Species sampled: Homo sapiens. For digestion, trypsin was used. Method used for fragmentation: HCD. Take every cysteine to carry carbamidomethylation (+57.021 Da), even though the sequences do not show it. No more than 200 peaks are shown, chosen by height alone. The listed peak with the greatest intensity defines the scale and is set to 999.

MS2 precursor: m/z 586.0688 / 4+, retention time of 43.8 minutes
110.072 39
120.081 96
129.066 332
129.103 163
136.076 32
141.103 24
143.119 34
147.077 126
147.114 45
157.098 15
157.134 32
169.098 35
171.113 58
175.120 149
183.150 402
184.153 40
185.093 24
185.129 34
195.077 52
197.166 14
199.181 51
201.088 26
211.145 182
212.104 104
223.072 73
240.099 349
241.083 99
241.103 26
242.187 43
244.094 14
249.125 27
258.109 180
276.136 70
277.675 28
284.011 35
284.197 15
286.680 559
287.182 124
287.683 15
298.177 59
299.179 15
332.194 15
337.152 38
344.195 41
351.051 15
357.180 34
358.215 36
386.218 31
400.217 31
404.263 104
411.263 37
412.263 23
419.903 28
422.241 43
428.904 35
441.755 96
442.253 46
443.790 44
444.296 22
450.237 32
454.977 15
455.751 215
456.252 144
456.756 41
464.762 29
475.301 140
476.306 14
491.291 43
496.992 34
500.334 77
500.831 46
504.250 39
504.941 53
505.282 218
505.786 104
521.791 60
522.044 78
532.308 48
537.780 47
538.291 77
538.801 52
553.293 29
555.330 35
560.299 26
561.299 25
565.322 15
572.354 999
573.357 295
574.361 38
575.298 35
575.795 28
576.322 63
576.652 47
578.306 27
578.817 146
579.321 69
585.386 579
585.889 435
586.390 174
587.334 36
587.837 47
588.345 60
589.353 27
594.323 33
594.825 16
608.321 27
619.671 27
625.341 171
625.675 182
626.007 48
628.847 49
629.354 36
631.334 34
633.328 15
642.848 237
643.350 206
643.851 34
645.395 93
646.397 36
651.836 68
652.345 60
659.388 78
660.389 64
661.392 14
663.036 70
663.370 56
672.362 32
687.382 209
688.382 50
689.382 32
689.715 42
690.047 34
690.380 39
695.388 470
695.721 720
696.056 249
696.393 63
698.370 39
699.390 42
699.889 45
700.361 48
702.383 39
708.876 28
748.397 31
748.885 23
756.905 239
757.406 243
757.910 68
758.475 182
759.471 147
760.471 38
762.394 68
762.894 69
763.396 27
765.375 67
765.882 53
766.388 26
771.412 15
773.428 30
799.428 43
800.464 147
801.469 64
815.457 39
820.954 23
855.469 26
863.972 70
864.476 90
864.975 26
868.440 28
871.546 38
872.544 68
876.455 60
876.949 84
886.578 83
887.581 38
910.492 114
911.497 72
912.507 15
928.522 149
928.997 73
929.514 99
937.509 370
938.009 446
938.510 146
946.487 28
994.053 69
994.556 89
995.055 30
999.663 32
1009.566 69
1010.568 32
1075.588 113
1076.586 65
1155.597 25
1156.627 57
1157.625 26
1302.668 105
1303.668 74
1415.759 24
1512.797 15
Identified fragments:
y1 +R 175.12
y3 +TK 404.26
y4 +A 475.30
y5 +P 572.35
y5²⁺ 286.68
y6 +D 687.38
y6²⁺ 344.20
y7 +I 800.46
y8 +Q 928.52
y8²⁺ 464.76
y9 +F 1075.59
y10²⁺ +V 587.84
y15²⁺ 863.97
y15³⁺ 576.32
y16²⁺ +F 937.51
y16³⁺ 625.34
y17²⁺ +I 994.05
y17³⁺ 663.04
y18³⁺ +P 695.39
y18⁴⁺ 521.79
b2 +EQ 258.11
y5-NH3 555.33
y5-H2O²⁺ 277.68
y15-NH3²⁺ 855.47
y16-NH3²⁺ 929.00
b2-H2O 240.10
b2-NH3 241.08
b3-H2O 337.15
b4-H2O 450.24
b10-H2O²⁺ 575.30
b12-H2O²⁺ 698.37
b13-H2O²⁺ 762.39
b15-H2O²⁺ 876.46
b15-NH3²⁺ 876.95
int PA-CO 141.10
int PA 169.10
int PI-CO 183.15
int PI 211.15
int FQ 276.14
int QID 357.18
int PIF 358.22
int FQID 504.25
imm H 110.07
imm F 120.08
int PI-CO isotope 184.15
b2-H2O isotope 241.10
y5²⁺ isotope 287.18
y5²⁺ 2nd isotope 287.68
y4 isotope 476.31
y18⁴⁺ isotope 522.04
y5 isotope 573.36
y5 2nd isotope 574.36
b10-H2O²⁺ isotope 575.80
y15³⁺ isotope 576.65
y16³⁺ isotope 625.68
y16³⁺ 2nd isotope 626.01
y17³⁺ isotope 663.37
y6 isotope 688.38
y6 2nd isotope 689.38
y18³⁺ isotope 695.72
y18³⁺ 2nd isotope 696.06
y18³⁺ 3rd isotope 696.39
b13-H2O²⁺ isotope 762.89
b13-H2O²⁺ 2nd isotope 763.40
y7 isotope 801.47
y15²⁺ isotope 864.48
y15²⁺ 2nd isotope 864.98
y16²⁺ isotope 938.01
y16²⁺ 2nd isotope 938.51
y17²⁺ isotope 994.56
y17²⁺ 2nd isotope 995.06
y9 isotope 1076.59
Rank 1: EQPIFSTRAHVFQIDPATKR
ID confidence: confident
Competing matches: none found
Elemental formula: C105H165N31O30 | Calculated monoisotopic mass: 2340.2339 Da | Precursor mass error: +5.2 ppm | Matched intensity: 52% | Protein: Homer protein homolog 3 (HOMER3, Q9NSC5) | Species: Homo sapiens | Observed mass: 2340.246 Da | Residues the ladder does not order: E1-Q2, S6-H10, T18-K19